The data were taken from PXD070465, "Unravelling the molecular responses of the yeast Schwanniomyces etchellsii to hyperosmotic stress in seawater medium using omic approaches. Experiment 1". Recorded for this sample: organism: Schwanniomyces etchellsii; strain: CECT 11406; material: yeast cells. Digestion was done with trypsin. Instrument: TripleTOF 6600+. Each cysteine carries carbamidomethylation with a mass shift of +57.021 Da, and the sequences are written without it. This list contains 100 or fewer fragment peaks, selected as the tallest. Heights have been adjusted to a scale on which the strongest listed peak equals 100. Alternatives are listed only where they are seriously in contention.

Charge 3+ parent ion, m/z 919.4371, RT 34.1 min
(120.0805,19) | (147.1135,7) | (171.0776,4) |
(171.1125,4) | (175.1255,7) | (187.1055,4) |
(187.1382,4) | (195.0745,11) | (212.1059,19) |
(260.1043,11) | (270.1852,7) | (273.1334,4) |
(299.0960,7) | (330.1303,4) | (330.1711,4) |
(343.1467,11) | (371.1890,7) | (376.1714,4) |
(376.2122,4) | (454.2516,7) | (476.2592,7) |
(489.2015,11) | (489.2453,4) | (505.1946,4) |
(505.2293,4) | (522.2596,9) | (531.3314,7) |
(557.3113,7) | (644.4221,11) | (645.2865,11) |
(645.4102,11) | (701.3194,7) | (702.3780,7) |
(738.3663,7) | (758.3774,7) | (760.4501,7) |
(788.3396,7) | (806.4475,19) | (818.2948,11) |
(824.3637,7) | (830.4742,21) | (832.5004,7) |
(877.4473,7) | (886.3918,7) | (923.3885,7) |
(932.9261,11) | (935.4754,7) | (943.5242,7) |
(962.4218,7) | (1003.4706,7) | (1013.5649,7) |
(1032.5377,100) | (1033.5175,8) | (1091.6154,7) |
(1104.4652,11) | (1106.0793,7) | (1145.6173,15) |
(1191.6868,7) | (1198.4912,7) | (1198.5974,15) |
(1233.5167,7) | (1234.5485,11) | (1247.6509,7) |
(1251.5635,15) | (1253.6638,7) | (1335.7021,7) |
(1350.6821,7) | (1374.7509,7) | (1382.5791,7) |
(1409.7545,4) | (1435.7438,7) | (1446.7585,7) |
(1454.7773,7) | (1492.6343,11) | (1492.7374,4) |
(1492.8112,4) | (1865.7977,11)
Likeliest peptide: QLESVESSDEFMQTLPEFDGVIQK
How sure: fairly high, 90%
Close rivals: -
Chemical formula: C120H186N28O44S
Calculated mass: 2755.2898 Da
Explained intensity: 33%
Precursor neutral mass: 2755.289 Da
Peak assignments:
147.11: y1
806.45: y7
935.48: y8
1032.54: y9
1145.62: y10
1374.75: y12
371.19: b3
1104.47: b10
1382.58: b12
1233.52: b11-H2O
1492.63: b13-H2O
489.20: int PEFD
645.29: int PEFDGV
120.08: imm. F